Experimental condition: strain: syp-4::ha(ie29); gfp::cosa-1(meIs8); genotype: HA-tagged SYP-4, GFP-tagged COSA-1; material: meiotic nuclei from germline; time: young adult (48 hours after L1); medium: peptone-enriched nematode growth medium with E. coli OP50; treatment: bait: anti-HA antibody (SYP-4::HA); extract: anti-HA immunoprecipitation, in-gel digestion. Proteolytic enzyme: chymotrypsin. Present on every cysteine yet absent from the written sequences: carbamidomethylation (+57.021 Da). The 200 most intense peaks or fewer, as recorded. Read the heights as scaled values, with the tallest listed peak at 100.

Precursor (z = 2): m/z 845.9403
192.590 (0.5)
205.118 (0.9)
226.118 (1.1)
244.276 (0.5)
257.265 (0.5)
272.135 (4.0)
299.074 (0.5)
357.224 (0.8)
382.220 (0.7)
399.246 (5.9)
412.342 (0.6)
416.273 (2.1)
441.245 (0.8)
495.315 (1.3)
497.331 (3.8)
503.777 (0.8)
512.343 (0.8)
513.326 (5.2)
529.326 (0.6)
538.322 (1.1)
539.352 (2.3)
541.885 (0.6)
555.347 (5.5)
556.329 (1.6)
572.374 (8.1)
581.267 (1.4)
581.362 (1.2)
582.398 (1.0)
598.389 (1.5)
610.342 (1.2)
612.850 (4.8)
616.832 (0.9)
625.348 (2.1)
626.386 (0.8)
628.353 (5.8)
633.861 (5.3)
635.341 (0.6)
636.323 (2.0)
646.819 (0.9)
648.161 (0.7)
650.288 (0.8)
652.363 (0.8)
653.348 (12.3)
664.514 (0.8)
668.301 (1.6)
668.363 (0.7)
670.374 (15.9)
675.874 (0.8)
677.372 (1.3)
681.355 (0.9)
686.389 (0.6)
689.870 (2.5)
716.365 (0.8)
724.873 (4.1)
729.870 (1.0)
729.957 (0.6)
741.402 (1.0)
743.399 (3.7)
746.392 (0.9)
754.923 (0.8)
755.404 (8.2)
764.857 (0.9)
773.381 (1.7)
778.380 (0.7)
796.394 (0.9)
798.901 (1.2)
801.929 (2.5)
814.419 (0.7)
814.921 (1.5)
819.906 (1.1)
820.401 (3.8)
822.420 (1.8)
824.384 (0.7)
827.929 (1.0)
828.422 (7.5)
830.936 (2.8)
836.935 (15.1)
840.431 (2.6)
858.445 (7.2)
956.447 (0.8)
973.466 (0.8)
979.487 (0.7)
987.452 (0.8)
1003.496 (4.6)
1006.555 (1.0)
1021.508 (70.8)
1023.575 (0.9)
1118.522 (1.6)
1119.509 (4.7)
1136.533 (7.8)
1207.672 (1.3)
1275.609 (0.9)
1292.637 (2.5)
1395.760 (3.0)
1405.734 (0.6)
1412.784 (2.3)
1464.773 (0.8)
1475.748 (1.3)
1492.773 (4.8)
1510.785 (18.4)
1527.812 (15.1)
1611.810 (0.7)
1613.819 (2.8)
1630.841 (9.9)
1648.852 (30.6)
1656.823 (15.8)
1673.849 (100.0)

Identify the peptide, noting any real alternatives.
KNRRDPQKSRENY [99%]

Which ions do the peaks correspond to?
| m/z | ion |
|---|---|
| 226.118 | b2-NH3 |
| 382.220 | b3-NH3 |
| 399.246 | b3 |
| 441.245 | int. PQKS |
| 503.777 | b8-NH3(2+) |
| 538.322 | b4-NH3 |
| 555.347 | b4 |
| 581.267 | y4 |
| 625.348 | b10-NH3(2+) |
| 633.861 | b10(2+) |
| 646.819 | y10(2+) |
| 650.288 | y5-H2O |
| 652.363 | b5-H2O |
| 653.348 | b5-NH3 |
| 668.301 | y5 |
| 670.374 | b5 |
| 689.870 | b11-NH3(2+) |
| 716.365 | y11-NH3(2+) |
| 724.873 | y11(2+) |
| 746.392 | b12-H2O(2+) |
| 755.404 | b12(2+) |
| 773.381 | y12-NH3(2+) |
| 778.380 | y6-H2O |
| 796.394 | y6 |
| 836.935 | p-H2O(2+) |
| 1003.496 | y8-H2O |
| 1006.555 | b8-NH3 |
| 1021.508 | y8 |
| 1023.575 | b8 |
| 1118.522 | y9-H2O |
| 1119.509 | y9-NH3 |
| 1136.533 | y9 |
| 1275.609 | y10-NH3 |
| 1292.637 | y10 |
| 1395.760 | b11 |
| 1492.773 | b12-NH3 |

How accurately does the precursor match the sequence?
From the calculated m/z, 845.9402, an error of +0.1 ppm follows.

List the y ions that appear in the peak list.
y4, y5, y6, y8, y9, y10 and y11.

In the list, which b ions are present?
b3, b4, b5, b8, b10, b11 and b12.